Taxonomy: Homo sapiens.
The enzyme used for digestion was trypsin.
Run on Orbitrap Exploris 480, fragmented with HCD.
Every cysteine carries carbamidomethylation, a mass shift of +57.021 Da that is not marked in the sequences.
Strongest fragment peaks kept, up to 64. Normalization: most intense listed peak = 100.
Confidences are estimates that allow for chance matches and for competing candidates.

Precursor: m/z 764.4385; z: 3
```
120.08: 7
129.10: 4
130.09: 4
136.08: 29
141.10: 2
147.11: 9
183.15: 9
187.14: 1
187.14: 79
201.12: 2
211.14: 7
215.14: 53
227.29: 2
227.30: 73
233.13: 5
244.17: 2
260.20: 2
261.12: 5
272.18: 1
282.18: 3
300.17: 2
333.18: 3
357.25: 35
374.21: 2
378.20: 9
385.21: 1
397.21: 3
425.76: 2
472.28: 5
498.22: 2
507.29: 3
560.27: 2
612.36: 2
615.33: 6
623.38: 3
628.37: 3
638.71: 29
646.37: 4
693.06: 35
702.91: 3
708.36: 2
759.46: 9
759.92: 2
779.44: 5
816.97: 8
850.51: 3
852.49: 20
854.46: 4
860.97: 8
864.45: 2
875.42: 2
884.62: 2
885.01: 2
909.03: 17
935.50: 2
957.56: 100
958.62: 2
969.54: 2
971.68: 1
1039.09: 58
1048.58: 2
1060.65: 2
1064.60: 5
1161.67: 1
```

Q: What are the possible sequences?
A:
* TIYPLADLLARPLPEGVDPLK (firm, 99%)

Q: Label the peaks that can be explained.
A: 147.11 = y1, 260.20 = y2, 357.25 = y3, 472.28 = y4, 628.37 = y6, 854.46 = y8, 1064.60 = y10, 646.37 = y12++, 702.91 = y13++, 759.46 = y14++, 816.97 = y15++, 852.49 = y16++, 909.03 = y17++, 957.56 = y18++, 638.71 = y18+++, 1039.09 = y19++, 693.06 = y19+++, 215.14 = b2, 378.20 = b3, 129.10 = y1-H2O, 130.09 = y1-NH3, 187.14 = a2, 183.15 = int(PL-CO), 211.14 = int(PL), 233.13 = int(YP-CO), 261.12 = int(YP), 282.18 = int(PLA), 374.21 = int(IYP), 397.21 = int(PLAD), 498.22 = int(PEGVD), 623.38 = int(PLADLL), 136.08 = immonium Y